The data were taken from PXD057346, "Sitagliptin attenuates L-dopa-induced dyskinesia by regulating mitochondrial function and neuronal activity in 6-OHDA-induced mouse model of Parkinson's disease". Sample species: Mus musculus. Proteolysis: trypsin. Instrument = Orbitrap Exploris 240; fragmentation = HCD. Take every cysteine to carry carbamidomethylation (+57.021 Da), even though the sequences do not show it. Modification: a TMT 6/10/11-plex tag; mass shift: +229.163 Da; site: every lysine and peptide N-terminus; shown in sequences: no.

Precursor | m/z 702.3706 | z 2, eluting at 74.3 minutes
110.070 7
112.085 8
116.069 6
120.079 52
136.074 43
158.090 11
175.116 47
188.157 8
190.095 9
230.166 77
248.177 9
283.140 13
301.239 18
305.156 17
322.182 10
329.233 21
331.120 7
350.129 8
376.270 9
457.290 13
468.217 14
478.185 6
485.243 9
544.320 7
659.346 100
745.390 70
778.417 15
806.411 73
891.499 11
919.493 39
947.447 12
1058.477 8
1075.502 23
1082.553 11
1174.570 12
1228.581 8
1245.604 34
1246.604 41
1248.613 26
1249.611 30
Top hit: VQSDFIYFR
Confidence: 99%
Modified residues: only the fixed ones | Monoisotopic mass: 1402.7448 Da | Mass error: -12.9 ppm | Matched intensity: 78% | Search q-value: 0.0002 | Protein match: DENN domain-containing protein 11 (Dennd11, Q3UHG7) | Position in protein: 118-126 | Precursor neutral mass: 1402.727 Da
Fragment ions: 112.085 Imm-R-NH3, 120.079 Imm-F, 136.074 Imm-Y, 158.090 y1-NH3, 175.116 y1, 230.166 whole tag, 301.239 a1, 305.156 y2-NH3, 322.182 y2, 329.233 b1, 331.120 int. QSD, 350.129 int. SDF, 457.290 b2, 468.217 y3-NH3, 478.185 int. QSDF, 485.243 y3, 544.320 b3, 659.346 b4, 745.390 y5, 778.417 a5, 806.411 b5, 891.499 a6, 919.493 b6, 947.447 y7, 1058.477 y8-NH3, 1075.502 y8, 1082.553 b7